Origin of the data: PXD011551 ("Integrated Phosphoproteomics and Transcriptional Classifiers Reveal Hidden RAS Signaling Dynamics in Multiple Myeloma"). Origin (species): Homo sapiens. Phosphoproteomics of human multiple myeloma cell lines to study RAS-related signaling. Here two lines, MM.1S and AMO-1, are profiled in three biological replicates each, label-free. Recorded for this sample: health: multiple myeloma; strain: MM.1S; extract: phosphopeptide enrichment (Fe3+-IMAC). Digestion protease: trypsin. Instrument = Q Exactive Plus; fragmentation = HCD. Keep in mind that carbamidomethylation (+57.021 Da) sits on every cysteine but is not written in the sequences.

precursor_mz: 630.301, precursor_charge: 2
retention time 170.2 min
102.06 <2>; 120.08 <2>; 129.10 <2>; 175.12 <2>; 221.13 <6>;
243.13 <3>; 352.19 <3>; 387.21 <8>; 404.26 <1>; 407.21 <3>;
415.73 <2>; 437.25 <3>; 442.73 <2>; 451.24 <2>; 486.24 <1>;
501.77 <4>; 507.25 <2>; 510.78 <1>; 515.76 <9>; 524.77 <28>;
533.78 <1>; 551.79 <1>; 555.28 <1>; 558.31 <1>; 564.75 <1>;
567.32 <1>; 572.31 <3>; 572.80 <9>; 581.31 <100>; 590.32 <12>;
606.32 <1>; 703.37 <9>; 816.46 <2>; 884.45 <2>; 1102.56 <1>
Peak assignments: nothing assigned
Leading candidate: unidentified